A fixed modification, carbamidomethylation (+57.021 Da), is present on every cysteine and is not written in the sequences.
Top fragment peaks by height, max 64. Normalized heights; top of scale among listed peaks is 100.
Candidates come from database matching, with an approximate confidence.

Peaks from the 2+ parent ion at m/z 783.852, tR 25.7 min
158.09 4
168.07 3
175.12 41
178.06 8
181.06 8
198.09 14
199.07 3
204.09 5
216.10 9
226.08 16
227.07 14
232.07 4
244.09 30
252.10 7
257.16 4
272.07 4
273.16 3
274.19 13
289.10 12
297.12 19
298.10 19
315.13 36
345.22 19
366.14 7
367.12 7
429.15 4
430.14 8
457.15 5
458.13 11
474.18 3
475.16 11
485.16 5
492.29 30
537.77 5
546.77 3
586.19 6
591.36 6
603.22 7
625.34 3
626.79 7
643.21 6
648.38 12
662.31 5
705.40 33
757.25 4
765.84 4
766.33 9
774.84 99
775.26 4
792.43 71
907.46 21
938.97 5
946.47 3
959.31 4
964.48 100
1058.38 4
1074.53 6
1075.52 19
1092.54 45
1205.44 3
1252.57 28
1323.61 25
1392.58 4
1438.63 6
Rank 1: QDACQGDSGGVFAVR (prob. 0.99)
PTMs: only the fixed ones | Monoisotopic mass: 1565.6893 Da | Share of listed intensity explained: 88% | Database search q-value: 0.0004 | Neutral mass: 1565.689 Da | Order not fixed by the main ion series: none
Annotation:
175.12	y1 +R
274.19	y2 +V
345.22	y3 +A
492.29	y4 +F
591.36	y5 +V
648.38	y6 +G
705.40	y7 +G
792.43	y8 +S
907.46	y9 +D
964.48	y10 +G
1092.54	y11 +Q
546.77	y11 2+
1252.57	y12 +C
626.79	y12 2+
1323.61	y13 +A
662.31	y13 2+
1438.63	y14 +D
244.09	b2 +QD
315.13	b3 +A
475.16	b4 +C
603.22	b5 +Q
775.26	b7 +GD
1392.58	b14
158.09	y1-NH3
257.16	y2-NH3
946.47	y10-H2O
1074.53	y11-H2O
1075.52	y11-NH3
537.77	y11-H2O 2+
226.08	b2-H2O
227.07	b2-NH3
297.12	b3-H2O
298.10	b3-NH3
457.15	b4-H2O
458.13	b4-NH3
586.19	b5-NH3
643.21	b6-NH3
757.25	b7-H2O
959.31	b10-NH3
1058.38	b11-NH3
1205.44	b12-NH3
216.10	a2
774.84	parent-H2O 2+
232.07	internal-AC
289.10	internal-CQ

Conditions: The sample: material: plasma. Digestion was done with trypsin. Method used for fragmentation: HCD.